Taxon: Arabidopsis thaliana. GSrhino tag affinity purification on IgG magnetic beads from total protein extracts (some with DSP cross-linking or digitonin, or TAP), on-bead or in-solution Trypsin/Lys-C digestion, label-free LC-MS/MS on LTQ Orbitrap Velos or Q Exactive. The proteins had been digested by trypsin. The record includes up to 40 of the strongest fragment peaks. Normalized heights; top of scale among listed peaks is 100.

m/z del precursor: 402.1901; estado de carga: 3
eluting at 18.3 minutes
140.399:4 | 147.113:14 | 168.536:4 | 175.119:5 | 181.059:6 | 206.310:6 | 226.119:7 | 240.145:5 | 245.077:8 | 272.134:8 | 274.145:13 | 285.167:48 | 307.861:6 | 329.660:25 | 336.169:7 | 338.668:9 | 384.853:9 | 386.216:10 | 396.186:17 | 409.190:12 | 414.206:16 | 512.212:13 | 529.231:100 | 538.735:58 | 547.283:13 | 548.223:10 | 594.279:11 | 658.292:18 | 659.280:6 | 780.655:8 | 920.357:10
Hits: {"RQEDEERDK": "98%"}
PTMs: none
Monoisotopic mass: 1203.5480 Da
Backbone bonds with an ion: 5 of 8
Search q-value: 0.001
From protein: DNA-damage-repair/toleration protein 111 (DRT111, P42698)
Organism: Arabidopsis thaliana
Precursor neutral mass: 1203.548 Da
Peak assignments: 147.11 [y1], 245.08 [int. ED], 272.13 [int. RD], 274.15 [y4^2+], 285.17 [b2], 329.66 [y5-18^2+], 338.67 [y5^2+], 386.22 [a3], 396.19 [y6^2+], 414.21 [b3], 512.21 [b4-17], 529.23 [b4], 547.28 [y4], 658.29 [b5]